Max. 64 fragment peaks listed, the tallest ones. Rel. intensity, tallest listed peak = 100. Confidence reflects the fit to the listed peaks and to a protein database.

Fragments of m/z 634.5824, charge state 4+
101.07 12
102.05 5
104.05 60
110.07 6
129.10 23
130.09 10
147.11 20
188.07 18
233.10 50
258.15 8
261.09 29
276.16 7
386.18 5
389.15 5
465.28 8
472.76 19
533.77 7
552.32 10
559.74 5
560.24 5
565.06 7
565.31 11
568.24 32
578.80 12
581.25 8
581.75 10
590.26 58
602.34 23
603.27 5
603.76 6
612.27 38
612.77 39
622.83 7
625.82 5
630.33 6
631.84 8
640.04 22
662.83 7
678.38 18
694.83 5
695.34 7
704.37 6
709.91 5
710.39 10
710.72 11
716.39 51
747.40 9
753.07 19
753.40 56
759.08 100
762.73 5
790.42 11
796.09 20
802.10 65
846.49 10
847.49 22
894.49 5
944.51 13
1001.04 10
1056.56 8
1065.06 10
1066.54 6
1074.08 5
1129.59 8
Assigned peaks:
y(1)	147.11
y(2)	276.16
y(8)++	465.28
y(11)++	631.84
y(16)+++	602.34
y(17)+++	640.04
y(18)+++	678.38
y(19)++	1074.08
y(19)+++	716.39
y(20)+++	759.08
y(21)+++	802.10
b(2)	261.09
b(3)	389.15
y(1)-H2O	129.10
y(1)-NH3	130.09
y(2)-H2O	258.15
y(16)-NH3++	894.49
a(2)	233.10
precursor-NH3++++	630.33
immonium Q	101.07
immonium E	102.05
immonium M	104.05
Matches:
1) MEQNDISSRIVFADRGKVNVEK, probable, 90%
Mods: none
Monoisotopic mass: 2534.2911 Da
Mass error: +3.7 ppm
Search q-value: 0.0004
Observed mass: 2534.300 Da
Stretches of unproven order: S7-V11, F12-D14, R15-V20

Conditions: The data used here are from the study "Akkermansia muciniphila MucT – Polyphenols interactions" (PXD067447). Source organism: Akkermansia muciniphila ATCC BAA-835. Recorded for this sample: strain: MucT (ATCC BAA-835); material: cells; medium: basal medium; treatment: vehicle control; time: 21 h. The peptides result from digestion with trypsin. Tandem mass spectra were obtained on Orbitrap Exploris 480 by means of HCD fragmentation.